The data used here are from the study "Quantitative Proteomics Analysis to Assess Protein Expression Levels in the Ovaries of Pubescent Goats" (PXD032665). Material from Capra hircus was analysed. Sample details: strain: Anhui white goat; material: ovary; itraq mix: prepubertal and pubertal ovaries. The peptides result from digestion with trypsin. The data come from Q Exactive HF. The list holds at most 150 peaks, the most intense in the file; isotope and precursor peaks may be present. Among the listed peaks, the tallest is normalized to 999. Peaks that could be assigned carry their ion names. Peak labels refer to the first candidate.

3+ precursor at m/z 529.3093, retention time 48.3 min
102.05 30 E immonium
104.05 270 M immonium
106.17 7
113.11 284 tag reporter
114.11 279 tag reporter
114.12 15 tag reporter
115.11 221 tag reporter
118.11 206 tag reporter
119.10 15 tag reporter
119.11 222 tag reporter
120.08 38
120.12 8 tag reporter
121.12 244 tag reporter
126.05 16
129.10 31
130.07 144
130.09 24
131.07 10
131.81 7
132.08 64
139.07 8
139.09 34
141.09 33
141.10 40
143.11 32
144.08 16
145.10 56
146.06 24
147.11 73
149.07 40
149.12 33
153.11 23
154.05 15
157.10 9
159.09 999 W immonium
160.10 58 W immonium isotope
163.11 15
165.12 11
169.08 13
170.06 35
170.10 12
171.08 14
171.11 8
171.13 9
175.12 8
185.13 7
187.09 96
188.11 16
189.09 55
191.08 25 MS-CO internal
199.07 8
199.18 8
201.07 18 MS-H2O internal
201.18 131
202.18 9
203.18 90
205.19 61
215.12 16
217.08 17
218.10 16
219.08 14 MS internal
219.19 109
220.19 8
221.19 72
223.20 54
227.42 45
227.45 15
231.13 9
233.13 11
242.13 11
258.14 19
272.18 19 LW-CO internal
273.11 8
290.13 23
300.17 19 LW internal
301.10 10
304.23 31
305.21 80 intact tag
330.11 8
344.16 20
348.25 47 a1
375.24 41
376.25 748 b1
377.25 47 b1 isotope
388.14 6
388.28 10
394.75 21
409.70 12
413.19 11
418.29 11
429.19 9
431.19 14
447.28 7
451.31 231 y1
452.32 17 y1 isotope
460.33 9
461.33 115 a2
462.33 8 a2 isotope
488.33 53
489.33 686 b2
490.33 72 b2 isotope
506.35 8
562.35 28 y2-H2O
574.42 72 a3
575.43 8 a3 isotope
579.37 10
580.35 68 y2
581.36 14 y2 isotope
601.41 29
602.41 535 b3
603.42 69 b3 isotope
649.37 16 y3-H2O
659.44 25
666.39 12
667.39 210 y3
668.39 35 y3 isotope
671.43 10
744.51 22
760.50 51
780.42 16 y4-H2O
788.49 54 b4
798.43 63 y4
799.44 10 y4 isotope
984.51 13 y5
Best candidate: (itraq8)-AILWMSEK(itraq8), near certain, 99%
Calculated monoisotopic mass: 1584.9159 Da; Bonds covered: 7 of 7; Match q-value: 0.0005; Order not shown by the fragments: none